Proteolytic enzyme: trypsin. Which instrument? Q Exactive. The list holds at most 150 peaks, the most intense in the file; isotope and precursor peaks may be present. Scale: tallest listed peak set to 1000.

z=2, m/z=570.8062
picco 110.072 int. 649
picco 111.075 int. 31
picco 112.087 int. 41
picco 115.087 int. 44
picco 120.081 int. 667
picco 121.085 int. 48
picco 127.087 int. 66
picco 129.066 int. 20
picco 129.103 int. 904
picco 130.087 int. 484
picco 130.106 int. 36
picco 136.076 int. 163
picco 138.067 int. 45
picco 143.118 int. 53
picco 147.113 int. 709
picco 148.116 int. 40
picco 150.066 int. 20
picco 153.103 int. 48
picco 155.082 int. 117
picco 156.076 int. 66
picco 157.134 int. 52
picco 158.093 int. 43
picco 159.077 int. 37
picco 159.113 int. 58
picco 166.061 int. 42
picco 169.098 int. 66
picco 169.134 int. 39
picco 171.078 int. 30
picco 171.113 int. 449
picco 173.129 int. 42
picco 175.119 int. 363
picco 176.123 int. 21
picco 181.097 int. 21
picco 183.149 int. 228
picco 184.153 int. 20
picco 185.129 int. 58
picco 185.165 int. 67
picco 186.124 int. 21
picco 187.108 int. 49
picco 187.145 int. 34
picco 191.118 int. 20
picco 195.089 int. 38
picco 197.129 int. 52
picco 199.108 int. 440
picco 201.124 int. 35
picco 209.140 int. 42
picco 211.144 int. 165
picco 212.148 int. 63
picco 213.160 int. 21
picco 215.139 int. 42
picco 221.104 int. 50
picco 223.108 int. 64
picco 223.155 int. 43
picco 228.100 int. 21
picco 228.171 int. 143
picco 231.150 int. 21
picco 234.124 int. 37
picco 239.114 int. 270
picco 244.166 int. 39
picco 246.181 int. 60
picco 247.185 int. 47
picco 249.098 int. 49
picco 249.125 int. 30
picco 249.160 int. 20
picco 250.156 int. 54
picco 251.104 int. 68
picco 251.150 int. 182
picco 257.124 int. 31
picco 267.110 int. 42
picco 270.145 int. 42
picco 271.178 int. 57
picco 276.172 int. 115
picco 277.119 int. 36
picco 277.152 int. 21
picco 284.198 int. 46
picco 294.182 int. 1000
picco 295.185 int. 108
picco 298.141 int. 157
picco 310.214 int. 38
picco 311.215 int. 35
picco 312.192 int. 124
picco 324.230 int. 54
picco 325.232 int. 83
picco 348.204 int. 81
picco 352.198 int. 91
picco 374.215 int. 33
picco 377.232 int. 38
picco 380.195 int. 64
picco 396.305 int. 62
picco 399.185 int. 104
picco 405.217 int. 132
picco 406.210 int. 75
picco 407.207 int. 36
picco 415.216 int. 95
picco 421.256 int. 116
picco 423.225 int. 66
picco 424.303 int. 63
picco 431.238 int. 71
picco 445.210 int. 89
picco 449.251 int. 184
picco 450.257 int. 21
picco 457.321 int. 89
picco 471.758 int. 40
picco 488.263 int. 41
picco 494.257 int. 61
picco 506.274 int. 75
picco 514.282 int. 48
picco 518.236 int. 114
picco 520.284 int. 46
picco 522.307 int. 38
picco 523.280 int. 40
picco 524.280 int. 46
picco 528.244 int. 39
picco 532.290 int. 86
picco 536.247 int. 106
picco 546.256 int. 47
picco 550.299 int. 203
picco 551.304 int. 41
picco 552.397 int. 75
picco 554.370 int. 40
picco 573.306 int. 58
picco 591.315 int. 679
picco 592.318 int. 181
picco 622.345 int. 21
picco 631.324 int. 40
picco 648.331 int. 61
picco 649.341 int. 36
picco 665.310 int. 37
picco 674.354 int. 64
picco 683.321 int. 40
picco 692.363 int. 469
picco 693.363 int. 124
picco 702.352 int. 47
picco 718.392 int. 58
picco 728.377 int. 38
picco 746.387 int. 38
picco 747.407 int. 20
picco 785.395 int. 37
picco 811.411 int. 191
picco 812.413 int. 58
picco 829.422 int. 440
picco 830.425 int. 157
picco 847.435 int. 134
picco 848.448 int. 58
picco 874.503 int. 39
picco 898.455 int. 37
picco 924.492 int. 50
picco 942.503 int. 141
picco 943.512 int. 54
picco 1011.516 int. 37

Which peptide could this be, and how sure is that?
* TPLHTPAEFK (prob. 0.99)

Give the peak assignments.
294.182 (y2), 129.103 (y1-H2O), 147.113 (y1), 591.315 (y5), 120.081 (F immonium), 110.072 (H immonium), 130.087 (y1-NH3), 692.363 (y6), 171.113 (a2), 199.108 (b2), 829.422 (y7), 239.114 (internal HT), 183.149 (internal PL-CO), 550.299 (b5), 811.411 (y7-H2O), 449.251 (b4), 251.150 (internal LH), 592.318 (y5 M+1), 211.144 (internal PL), 830.425 (y7 M+1), 298.141 (internal PAE), 942.503 (y8), 847.435 (b8), 405.217 (y3-H2O), 693.363 (y6 M+1), 312.192 (b3), 421.256 (a4), 276.172 (y2-H2O), 295.185 (y2 M+1), 399.185 (internal TPAE), 415.216 (y7++), 352.198 (internal LHT), 445.210 (internal PAEF), 532.290 (b5-H2O), 348.204 (internal PLH), 406.210 (y7-H2O++), 431.238 (b4-H2O), 169.098 (internal PA), 423.225 (y3), 674.354 (y6-H2O), 212.148 (internal PL M+1), 494.257 (y4), 718.392 (b7), 573.306 (y5-H2O), 812.413 (y7-H2O M+1), 943.512 (y8 M+1), 924.492 (y8-H2O), 221.104 (internal HT-H2O), 121.085 (F immonium M+1), 284.198 (a3), 520.284 (y9++), 223.155 (internal LH-CO), 270.145 (internal TPA), 551.304 (b5 M+1), 148.116 (y1 M+1), 471.758 (y8++), 522.307 (a5), 407.207 (internal HTPA), 130.106 (y1-H2O M+1), 277.119 (internal EF), 111.075 (H immonium M+1), 249.125 (internal EF-CO), 450.257 (b4 M+1), 277.152 (y2-NH3), 181.097 (b2-H2O), 184.153 (internal PL-CO M+1)